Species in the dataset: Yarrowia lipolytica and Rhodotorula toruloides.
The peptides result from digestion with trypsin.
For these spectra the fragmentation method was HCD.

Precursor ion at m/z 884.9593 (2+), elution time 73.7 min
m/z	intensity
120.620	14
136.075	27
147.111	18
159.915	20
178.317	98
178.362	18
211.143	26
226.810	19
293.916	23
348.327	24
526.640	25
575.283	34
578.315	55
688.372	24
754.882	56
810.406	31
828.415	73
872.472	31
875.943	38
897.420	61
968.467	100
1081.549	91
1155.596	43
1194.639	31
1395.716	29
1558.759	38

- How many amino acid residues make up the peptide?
  17 residues long.

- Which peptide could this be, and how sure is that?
    LPYNSLLASSMSSASLK, 0.99

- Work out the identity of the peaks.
  y10 (968.467), y11 (1081.549), y16(2+) (828.415), y9 (897.420), y15 (1558.759), p-18(2+) (875.943), b5 (575.283), y12 (1194.639), b8 (872.472), y8 (810.406), y14 (1395.716), Y immonium (136.075), b2 (211.143), b6 (688.372), y1 (147.111)

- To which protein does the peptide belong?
  rRNA processing protein Enp2 (Rt10032_c09g3891, A0A511KK82, Rhodotorula toruloides), residues 256 to 272 (other genes whose proteins hold it: 3).

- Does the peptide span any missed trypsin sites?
  No, none.

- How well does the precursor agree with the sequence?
  theoretical_mz=884.9611; error=-2.1 ppm.

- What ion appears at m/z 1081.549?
  What appears at m/z 1081.549 is y11, namely the last 11 residues (LASSMSSASLK), charge 1+.